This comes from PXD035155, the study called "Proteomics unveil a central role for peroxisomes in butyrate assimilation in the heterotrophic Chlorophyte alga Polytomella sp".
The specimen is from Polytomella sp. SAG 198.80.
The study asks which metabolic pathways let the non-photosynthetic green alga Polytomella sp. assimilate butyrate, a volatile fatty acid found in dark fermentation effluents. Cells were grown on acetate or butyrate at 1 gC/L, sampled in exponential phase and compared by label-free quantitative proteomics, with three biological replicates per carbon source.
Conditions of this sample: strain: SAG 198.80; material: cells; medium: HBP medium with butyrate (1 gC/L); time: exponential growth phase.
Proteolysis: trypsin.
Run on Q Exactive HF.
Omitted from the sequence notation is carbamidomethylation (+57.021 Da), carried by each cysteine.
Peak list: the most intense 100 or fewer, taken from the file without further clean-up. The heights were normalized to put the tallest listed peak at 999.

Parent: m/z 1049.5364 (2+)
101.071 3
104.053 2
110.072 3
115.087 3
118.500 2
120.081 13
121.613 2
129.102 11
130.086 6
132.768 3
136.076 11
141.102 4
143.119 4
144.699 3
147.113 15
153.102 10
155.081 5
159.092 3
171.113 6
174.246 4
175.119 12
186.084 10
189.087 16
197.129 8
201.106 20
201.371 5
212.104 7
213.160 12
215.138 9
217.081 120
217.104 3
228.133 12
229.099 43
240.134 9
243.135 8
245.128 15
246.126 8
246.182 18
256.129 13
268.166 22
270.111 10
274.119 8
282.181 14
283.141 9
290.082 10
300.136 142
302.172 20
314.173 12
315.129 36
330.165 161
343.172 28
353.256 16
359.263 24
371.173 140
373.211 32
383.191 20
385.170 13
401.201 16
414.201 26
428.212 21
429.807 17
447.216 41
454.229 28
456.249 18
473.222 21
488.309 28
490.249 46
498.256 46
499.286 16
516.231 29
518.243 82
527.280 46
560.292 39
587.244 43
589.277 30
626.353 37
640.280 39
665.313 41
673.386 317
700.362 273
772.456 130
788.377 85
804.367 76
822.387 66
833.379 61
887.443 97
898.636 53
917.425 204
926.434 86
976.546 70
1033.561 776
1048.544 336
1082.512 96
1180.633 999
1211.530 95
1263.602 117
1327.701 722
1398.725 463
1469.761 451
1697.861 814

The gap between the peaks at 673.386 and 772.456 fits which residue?
They sit 99.070 apart, and that matches valine (V) (residue mass 99.068).

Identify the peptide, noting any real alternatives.
SEIAPMAAFFGGFVGQEIVK (99%)

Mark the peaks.
y1: 147.11
y2: 246.18
y3: 359.26
y4: 488.31
y6: 673.39
y7: 772.46
y9: 976.55
y10: 1033.56
y11: 1180.63
y12: 1327.70
y13: 1398.73
y14: 1469.76
y16: 1697.86
b2: 217.08
b3: 330.17
b4: 401.20
b5: 498.26
y1-H2O: 129.10
y1-NH3: 130.09
b4-H2O: 383.19
a2: 189.09
a3: 302.17
PM-CO internal: 201.11
IV internal: 213.16
EI-CO internal: 215.14
PM internal: 229.10
EI internal: 243.14
MAA internal: 274.12
IAP internal: 282.18
APM internal: 300.14
EIA internal: 314.17
GQE internal: 315.13
APMA internal: 371.17
GQEI internal: 428.21
PMAAF internal: 518.24
PMAAFF internal: 665.31
imm(Q): 101.07
imm(M): 104.05
imm(F): 120.08